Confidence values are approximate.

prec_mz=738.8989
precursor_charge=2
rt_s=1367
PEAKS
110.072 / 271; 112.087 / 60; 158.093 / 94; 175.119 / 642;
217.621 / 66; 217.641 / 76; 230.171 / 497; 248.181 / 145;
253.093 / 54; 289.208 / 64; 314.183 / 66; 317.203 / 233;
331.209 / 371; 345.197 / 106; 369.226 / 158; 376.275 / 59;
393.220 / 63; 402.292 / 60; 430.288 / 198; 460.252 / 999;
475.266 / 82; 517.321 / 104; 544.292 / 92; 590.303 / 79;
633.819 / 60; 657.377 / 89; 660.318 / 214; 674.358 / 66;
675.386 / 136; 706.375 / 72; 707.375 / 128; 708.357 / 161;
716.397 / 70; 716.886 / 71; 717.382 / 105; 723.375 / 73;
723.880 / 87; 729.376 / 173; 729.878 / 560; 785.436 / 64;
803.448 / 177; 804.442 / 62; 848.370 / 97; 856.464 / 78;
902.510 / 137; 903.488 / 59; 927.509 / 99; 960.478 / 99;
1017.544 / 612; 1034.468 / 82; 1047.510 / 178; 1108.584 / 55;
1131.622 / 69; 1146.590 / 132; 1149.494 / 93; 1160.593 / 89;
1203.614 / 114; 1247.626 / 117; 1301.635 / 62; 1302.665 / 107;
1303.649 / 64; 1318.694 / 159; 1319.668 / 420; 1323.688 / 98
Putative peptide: [+229.1629]-SLSGTQVDEGVR [almost certain]
Elemental formula: C58[13C]4H106N17[15N]O23 | Calculated mass: 1475.7783 Da | Mass error: +3.4 ppm | Cleavages seen: 10 of 11 | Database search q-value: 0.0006 | Protein match: Dihydropyrimidinase-related protein 3 (Dpysl3, Q62952) | Specificity: one end was not made by the enzyme
Ion assignments:
immonium R-NH3	112.087
y1-NH3	158.093
y1	175.119
whole tag	230.171
a1	289.208
y3-NH3	314.183
b1	317.203
y3	331.209
a2	402.292
b2	430.288
y4	460.252
b3	517.321
b5-H2O	657.377
b5	675.386
b6-H2O	785.436
b6	803.448
b7	902.510
y9	960.478
b8	1017.544
y10	1047.510
b9	1146.590
y11	1160.593
b10	1203.614
b11	1302.665

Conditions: Source organism: Rattus norvegicus. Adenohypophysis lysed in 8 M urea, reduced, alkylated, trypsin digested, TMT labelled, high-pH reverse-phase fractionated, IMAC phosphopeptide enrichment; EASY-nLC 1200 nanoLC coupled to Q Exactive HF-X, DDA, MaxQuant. Conditions of this sample: material: adenohypophysis; multiplexed conditions: negative control and GnRH (gonadorelin) treated. Enzyme used for proteolysis: trypsin. Fragmentation was done with HCD.